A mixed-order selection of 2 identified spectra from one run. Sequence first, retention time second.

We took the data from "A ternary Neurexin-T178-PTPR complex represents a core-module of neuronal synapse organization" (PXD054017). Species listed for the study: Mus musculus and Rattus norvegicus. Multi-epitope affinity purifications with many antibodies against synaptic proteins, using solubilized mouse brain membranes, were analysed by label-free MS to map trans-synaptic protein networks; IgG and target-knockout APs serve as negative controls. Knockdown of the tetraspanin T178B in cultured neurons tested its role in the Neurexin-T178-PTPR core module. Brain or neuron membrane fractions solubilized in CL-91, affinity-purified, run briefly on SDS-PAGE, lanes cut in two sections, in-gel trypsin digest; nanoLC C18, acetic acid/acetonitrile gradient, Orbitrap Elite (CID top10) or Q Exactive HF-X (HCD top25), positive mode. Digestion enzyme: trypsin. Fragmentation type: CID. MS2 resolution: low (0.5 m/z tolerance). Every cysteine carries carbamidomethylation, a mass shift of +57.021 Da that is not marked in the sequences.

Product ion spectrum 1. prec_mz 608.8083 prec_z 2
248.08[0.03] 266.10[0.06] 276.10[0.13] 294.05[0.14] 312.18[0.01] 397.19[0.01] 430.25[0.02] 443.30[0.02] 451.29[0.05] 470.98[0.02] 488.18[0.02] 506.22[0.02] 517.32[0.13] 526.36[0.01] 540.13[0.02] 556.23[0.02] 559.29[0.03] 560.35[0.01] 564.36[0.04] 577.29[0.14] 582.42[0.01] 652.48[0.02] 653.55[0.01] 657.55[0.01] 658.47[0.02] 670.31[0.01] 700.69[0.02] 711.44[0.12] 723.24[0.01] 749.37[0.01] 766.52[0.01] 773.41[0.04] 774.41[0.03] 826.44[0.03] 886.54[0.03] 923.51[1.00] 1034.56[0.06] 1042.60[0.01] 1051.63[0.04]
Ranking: {"[Formyl]-HQPDFIYLR": "85%"}
Ions assigned: 451.29 y3+, 564.36 y4+, 711.44 y5+, 826.44 y6+, 923.51 y7+, 1051.63 y8+, 294.05 b2+, 506.22 b4+, 1034.56 y8-NH3+, 517.32 y8-H2O++, 276.10 b2-H2O+, 488.18 b4-H2O+, 266.10 a2+
Recorded at 56.7 min

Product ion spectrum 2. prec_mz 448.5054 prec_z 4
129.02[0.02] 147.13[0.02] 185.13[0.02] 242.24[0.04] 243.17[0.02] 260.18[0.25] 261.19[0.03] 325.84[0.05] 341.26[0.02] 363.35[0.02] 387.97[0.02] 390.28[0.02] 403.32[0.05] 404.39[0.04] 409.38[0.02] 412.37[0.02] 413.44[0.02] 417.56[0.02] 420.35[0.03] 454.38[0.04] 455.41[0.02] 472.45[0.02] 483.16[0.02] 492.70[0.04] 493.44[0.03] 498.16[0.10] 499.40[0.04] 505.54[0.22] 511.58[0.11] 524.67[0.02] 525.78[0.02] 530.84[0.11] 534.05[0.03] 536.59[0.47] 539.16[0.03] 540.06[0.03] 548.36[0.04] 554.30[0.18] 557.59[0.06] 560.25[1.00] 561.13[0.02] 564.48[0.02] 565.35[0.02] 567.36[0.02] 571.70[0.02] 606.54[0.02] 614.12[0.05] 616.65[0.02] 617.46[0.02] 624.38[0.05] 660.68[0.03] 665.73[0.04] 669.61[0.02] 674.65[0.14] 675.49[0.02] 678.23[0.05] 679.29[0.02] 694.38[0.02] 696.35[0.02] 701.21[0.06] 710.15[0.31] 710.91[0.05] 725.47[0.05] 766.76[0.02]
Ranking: {"IADHQIETGLLKPDLK": "99%"}
Ions assigned: 260.18 y2+, 498.16 y13+++, 536.59 y14+++, 560.25 y15+++, 185.13 b2+, 565.35 b5+, 511.58 b14+++, 505.54 b14-H2O+++, 554.30 y15-H2O+++ or y15-NH3+++
Recorded at 47.9 min